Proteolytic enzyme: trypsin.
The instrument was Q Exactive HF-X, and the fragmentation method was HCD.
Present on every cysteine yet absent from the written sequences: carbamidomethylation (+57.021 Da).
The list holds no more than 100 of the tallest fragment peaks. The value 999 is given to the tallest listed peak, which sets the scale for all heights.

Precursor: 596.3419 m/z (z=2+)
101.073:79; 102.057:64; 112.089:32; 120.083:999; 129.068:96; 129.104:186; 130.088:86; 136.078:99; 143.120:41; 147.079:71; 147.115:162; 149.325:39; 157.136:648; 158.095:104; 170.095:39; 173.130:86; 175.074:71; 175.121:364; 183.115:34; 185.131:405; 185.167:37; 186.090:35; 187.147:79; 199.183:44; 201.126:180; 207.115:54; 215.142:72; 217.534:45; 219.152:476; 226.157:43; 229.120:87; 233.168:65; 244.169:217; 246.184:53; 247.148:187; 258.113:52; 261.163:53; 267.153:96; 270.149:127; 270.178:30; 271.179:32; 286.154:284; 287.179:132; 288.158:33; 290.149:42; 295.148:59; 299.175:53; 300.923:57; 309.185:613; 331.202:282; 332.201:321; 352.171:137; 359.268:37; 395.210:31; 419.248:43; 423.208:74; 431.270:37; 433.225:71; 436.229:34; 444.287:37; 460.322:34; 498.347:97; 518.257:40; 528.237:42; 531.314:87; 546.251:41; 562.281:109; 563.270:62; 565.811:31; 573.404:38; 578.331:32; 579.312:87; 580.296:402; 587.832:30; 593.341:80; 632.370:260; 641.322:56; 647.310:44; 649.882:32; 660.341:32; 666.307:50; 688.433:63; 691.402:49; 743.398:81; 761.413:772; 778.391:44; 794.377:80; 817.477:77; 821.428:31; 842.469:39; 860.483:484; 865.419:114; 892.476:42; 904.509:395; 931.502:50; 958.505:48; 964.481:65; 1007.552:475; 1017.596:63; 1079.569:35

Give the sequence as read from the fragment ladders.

In neutral form, the 2+ precursor at m/z 596.3419 has a mass of 1190.669 Da.

y ions in order from the C-terminus, measured from water plus a proton (19.018):
y1 147.115: +128.097 = K
y2 244.169: +97.054 = P
y3 331.202: +87.033 = S
y4 444.287: +113.085 = L/I
y6 632.370: +188.083 = perhaps S + T (order unknown)
y7 761.413: +129.043 = E
y8 860.483: +99.070 = V
y9 1007.552: +147.069 = F
Difference between MH+ and the last y ion: 184.12 = perhaps A + L/I (order unknown)

b ions, from the N-terminus, starting at a proton (1.007):
b2 185.131: +184.124 = perhaps A + L/I (order unknown)
b3 332.201: +147.070 = F
b4 431.270: +99.069 = V

Together the steps give [184.124]FVE[188.083]LSPK, with each open stretch written as its mass. Mass does not tell L from I, so L stands for either.

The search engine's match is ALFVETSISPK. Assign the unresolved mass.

184.124 = AL (calculated 184.121)
188.083 = TS (calculated 188.080)
Calculated mass 1190.655 Da; observed 1190.669 Da.

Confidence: 99%
Peaks accounted for:
120.083: F immonium
761.413: y7
157.136: a2
860.483: y8
219.152: FV-CO internal
1007.552: y9
185.131: b2
332.201: b3
331.202: y3
632.370: y6
244.169: y2
247.148: FV internal
129.104: y1-H2O
201.126: SI internal
147.115: y1
270.149: SIS-H2O internal
173.130: SI-CO internal
130.088: y1-NH3
743.398: y7-H2O
233.168: LF-CO internal
102.057: E immonium
261.163: LF internal
226.157: y2-H2O
842.469: y8-H2O
431.270: b4
444.287: y4
183.115: SI-H2O internal
288.158: SIS internal
587.832: precursor-NH3 2+
Likely interfering peptide: EVVAFEIDDR, 2+, precursor 596.80. Ions: y1 175.121, b2 229.120, y2 290.149, y5 647.310, y6 794.377, y7 865.419, y8 964.481